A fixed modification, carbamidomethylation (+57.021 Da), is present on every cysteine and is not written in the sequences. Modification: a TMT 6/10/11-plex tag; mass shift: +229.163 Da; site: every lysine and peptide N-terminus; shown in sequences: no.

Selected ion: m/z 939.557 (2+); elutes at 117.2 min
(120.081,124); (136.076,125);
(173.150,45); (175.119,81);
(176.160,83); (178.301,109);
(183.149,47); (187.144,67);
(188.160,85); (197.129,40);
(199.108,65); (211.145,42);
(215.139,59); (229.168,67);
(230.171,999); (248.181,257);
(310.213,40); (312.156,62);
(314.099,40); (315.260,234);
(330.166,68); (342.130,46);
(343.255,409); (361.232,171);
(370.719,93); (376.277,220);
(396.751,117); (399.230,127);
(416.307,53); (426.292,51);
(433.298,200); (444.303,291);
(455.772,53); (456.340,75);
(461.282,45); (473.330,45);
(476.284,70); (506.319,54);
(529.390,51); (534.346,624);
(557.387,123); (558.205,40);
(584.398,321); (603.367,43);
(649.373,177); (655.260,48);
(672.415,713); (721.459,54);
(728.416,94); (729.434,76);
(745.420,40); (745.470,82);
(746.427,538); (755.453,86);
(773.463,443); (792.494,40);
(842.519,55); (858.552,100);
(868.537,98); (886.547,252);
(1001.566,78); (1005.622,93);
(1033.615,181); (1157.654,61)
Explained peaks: 376.28 y1 | 433.30 y2 | 534.35 y3 | 649.37 y4 | 746.43 y5 | 343.26 b1 | 444.30 b2 | 557.39 b3 | 672.42 b4 | 773.46 b5 | 886.55 b6 | 1033.62 b7 | 728.42 y5-H2O | 426.29 b2-H2O | 755.45 b5-H2O | 868.54 b6-H2O | 315.26 a1 | 416.31 a2 | 529.39 a3 | 745.47 a5 | 858.55 a6 | 1005.62 a7 | 187.14 internal TL-CO | 197.13 internal VP | 215.14 internal TL | 312.16 internal VPN(deam) | 330.17 internal TLD | 120.08 Imm-F | 230.17 tag ion
Likeliest peptide: LTLDTIFVPN(deam)TGK (prob. 99%)
Molecular formula: C81[13C]8H146N16[15N]2O25
Calculated monoisotopic mass: 1877.0916 Da
Share of listed intensity explained: 70%
Backbone bonds with an ion: 12 of 12
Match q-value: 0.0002
Protein: Non-selective voltage-gated ion channel VDAC3 (Vdac3, Q60931)
Location: 97-109
Species: Mus musculus
Neutral mass: 1877.099 Da

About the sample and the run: The sample analysed here came from Mus musculus. Experimental condition: material: spinal cord, Triton X-100 insoluble fraction; extract: 0.5% Triton X-100 insoluble fraction. Proteins were subjected to digestion with trypsin. Measured on Orbitrap Fusion Lumos.